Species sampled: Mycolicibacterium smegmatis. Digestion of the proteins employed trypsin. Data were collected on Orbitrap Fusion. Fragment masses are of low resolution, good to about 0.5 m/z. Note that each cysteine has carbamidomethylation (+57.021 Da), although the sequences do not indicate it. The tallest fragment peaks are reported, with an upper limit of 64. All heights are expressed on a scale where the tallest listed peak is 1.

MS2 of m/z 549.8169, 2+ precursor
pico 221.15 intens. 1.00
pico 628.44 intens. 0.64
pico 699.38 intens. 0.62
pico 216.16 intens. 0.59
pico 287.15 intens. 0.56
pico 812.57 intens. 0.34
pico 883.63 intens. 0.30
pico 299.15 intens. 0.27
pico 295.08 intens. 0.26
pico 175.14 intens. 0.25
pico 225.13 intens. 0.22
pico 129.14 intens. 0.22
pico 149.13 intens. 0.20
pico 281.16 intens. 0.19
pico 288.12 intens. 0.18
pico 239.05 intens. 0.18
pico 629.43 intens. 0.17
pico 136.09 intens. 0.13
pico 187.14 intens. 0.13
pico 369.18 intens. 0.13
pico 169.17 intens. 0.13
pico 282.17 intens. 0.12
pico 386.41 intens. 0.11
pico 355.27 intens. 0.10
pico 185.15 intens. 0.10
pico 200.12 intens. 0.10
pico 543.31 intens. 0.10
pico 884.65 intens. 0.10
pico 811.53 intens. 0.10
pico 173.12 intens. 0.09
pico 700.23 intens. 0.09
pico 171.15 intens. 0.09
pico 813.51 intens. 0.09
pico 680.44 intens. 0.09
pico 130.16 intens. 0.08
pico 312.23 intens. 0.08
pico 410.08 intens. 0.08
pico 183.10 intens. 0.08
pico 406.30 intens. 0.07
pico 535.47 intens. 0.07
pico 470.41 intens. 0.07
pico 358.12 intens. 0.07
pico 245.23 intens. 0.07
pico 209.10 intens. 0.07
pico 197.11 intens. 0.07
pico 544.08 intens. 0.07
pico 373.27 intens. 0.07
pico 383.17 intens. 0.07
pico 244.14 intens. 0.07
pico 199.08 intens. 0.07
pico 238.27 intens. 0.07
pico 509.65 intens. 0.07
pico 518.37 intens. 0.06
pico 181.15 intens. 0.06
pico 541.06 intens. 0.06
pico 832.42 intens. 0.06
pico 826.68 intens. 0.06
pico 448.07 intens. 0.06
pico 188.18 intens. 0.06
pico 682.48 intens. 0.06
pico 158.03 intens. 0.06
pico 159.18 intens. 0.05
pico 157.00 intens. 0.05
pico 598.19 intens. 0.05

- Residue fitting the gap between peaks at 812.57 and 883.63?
  The distance between the peaks is 71.06, which fits the residue mass of alanine (A), 71.04.

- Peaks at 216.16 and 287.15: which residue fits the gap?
  The match is alanine (A): gap 70.99, residue mass 71.04.

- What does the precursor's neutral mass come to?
  Taking the proton mass 1.00728 off the m/z and then multiplying by 2 gives 1097.619 Da.

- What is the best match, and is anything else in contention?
  TNAIAPIAATR
Confidence: confident, 99%

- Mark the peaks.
  y6 = 628.44, y7 = 699.38, b2 = 216.16, b3 = 287.15, y8 = 812.57, y9 = 883.63, y1 = 175.14, y6 iso1 = 629.43, y9 iso1 = 884.65, y7 iso1 = 700.23, y8 iso1 = 813.51, b4-NH3 = 383.17, b2-NH3 = 199.08, p-H2O++ = 541.06, y7-NH3 = 682.48

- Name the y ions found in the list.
  y1, y6, y7, y8 and y9.

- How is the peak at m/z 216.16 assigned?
  Ion b2 is the peak at m/z 216.16: the first 2 residues (TN), charge 1+.